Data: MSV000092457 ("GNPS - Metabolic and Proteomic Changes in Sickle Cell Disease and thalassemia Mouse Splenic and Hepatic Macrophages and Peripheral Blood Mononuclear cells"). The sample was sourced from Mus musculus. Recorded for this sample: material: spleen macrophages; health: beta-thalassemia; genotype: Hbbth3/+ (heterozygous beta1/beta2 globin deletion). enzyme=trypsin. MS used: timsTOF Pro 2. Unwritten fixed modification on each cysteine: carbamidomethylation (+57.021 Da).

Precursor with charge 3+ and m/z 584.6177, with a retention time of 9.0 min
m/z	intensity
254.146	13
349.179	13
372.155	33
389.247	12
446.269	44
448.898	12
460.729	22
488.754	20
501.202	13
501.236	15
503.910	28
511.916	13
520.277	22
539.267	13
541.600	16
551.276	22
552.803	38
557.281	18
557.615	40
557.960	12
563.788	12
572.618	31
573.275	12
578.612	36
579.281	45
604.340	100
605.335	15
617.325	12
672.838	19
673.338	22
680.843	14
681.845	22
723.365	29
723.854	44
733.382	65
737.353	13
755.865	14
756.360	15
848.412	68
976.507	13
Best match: ELM[Oxidation]EEKKDEGTGTLR
Probability: 0.99
Modified residues: oxidation on M3; Precursor mass error: -5.4 ppm; Intensity explained: 55%; Backbone bonds with an ion: 10 of 14; Source protein: Talin-1 (Tln1, P26039); Position in protein: 132-146; Organism: Mus musculus; Stretches of unproven order: E1-L2, G10-T11, T13-R15
Fragment matches: {"y3": 389.25, "y4": 446.27, "y6": 604.34, "y7": 733.38, "y8": 848.41, "y9": 976.51, "y9++": 488.75, "y10++": 552.80, "y11++": 617.33, "y12++": 681.85, "y13+++": 503.91, "y12-H2O++": 672.84, "y12-NH3++": 673.34, "b3-H2O": 372.16, "b4-H2O": 501.20, "b8-H2O++": 501.24, "precursor-H2O+++": 578.61}